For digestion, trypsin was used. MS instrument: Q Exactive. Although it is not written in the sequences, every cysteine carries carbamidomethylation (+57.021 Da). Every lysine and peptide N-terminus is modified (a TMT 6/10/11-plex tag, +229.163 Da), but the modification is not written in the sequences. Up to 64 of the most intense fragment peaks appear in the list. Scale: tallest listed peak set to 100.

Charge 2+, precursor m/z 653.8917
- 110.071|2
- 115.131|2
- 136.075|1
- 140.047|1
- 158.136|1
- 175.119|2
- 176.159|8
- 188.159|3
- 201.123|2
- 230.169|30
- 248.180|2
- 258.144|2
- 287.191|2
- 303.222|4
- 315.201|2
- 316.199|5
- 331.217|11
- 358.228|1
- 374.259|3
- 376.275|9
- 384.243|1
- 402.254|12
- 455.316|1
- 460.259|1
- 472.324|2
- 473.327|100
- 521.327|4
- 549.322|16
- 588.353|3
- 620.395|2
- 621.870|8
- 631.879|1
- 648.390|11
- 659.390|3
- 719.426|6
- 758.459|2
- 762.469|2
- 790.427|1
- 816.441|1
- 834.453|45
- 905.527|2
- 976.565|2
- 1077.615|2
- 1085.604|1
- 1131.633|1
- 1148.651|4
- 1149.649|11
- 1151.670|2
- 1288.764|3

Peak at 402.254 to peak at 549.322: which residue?
The spacing comes out at 147.068. That corresponds to phenylalanine (F), residue mass 147.068.

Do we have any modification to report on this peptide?
No, none to report.

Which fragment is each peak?
376.275 y1, 473.327 y2, 588.353 y3, 659.390 y4, 758.459 y5, 905.527 y6, 976.565 y7, 331.217 b1, 402.254 b2, 549.322 b3, 648.390 b4, 719.426 b5, 834.453 b6, 455.316 y2-H2O, 384.243 b2-H2O, 816.441 b6-H2O, 303.222 a1, 374.259 a2, 521.327 a3, 620.395 a4, 230.169 intact tag

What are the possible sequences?
TAFVADPK
Confidence in the match: near certain, 99%
Alternative assignments: none

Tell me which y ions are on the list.
y1, y2, y3, y4, y5, y6 and y7.

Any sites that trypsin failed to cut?
Missed sites: 0.

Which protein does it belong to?
Cholesterol side-chain cleavage enzyme, mitochondrial (NEMVEDRAFT_v1g140839, A7T0U5), residues 52 to 59; the same sequence is also encoded elsewhere (other genes: 1).